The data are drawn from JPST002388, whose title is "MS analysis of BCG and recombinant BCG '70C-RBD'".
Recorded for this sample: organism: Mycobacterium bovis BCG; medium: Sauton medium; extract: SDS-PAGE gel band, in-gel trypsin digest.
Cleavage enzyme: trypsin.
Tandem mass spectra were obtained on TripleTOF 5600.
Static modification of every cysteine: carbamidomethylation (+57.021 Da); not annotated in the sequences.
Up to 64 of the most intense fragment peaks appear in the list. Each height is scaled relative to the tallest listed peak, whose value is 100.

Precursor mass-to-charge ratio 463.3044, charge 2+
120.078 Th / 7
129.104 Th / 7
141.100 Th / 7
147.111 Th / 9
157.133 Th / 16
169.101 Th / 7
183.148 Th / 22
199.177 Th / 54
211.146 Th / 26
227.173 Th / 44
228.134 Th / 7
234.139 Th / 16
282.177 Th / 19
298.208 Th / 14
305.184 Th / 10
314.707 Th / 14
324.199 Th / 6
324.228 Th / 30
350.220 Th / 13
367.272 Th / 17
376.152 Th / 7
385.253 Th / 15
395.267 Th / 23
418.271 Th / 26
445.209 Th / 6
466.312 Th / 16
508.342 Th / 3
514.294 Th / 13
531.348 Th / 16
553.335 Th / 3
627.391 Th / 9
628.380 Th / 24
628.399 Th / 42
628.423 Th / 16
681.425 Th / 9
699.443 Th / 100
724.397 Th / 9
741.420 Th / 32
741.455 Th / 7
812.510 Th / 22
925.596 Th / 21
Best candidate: LLAPILASK
Confidence: 99%
Modifications: none
Chemical formula: C44H80N10O11
Mass error: -7.1 ppm
Cleavages seen: 8 of 8
Matched peaks:
120.078 Th / 7 n/a
129.104 Th / 7 n/a
141.100 Th / 7 n/a
147.111 Th / 9 y1
157.133 Th / 16 n/a
169.101 Th / 7 n/a
183.148 Th / 22 n/a
199.177 Th / 54 a2
211.146 Th / 26 n/a
227.173 Th / 44 b2
228.134 Th / 7 n/a
234.139 Th / 16 y2
282.177 Th / 19 int(LAP)
298.208 Th / 14 b3
305.184 Th / 10 y3
314.707 Th / 14 y6++
324.199 Th / 6 n/a
324.228 Th / 30 int(PIL)
350.220 Th / 13 y7++
367.272 Th / 17 n/a
376.152 Th / 7 n/a
385.253 Th / 15 n/a
395.267 Th / 23 b4
418.271 Th / 26 y4
445.209 Th / 6 n/a
466.312 Th / 16 n/a
508.342 Th / 3 b5
514.294 Th / 13 n/a
531.348 Th / 16 y5
553.335 Th / 3 n/a
627.391 Th / 9 n/a
628.380 Th / 24 n/a
628.399 Th / 42 y6
628.423 Th / 16 n/a
681.425 Th / 9 y7-H2O
699.443 Th / 100 y7
724.397 Th / 9 n/a
741.420 Th / 32 n/a
741.455 Th / 7 n/a
812.510 Th / 22 y8
925.596 Th / 21 precursor